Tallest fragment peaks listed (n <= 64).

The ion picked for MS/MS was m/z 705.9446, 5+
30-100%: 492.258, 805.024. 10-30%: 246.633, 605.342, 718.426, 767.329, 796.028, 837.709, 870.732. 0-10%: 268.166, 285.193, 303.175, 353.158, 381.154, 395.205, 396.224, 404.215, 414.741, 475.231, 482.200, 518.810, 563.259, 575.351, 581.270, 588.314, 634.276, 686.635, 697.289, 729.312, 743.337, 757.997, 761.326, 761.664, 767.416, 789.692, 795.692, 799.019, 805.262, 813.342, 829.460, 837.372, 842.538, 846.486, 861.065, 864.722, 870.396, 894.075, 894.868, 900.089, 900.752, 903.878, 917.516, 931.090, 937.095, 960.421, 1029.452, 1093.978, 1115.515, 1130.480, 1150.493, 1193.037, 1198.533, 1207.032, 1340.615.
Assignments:
mz,ion
492.258,y4
805.024,b22³⁺
767.329,b8
605.342,y5
870.732,b24³⁺ M+1
718.426,y6
837.709,b23³⁺ M+1
246.633,y4²⁺
1207.032,b22²⁺
870.396,b24³⁺
837.372,b23³⁺
475.231,y4-NH3
395.205,y3
894.075,b25³⁺
729.312,b20³⁺
846.486,y7
381.154,b4
268.166,internal PVA
1150.493,b21²⁺
917.516,y8
353.158,a4
581.270,b6
396.224,internal PVAQ
482.200,b5
634.276,b12²⁺
960.421,b18²⁺
1340.615,b25²⁺
1198.533,b22-NH3²⁺
829.460,y7-NH3
1130.480,b11
903.878,b17²⁺
813.342,b16-H2O²⁺
894.868,b17-H2O²⁺
303.175,y5²⁺
588.314,y5-NH3
697.289,b14-H2O²⁺
563.259,b6-H2O
ID: GEGHTVADFSEHGSMTYLHENLPVAQLLPGYR, 99%
Modifications: none
Molecular formula: C156H233N43O49S
Calculated monoisotopic mass: 3524.6783 Da
Error: +2.4 ppm
Backbone bonds with an ion: 18 of 31
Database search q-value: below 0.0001
From protein: Delta-1-pyrroline-5-carboxylate synthase (aldh18a1, A0A8M3B4R7)
Position in protein: 771-802
Protein's organism: Danio rerio
Observed mass: 3524.687 Da

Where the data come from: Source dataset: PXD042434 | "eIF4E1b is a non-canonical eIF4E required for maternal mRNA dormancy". Organism(s): Danio rerio. Enzyme used for proteolysis: trypsin. Method used for fragmentation: HCD.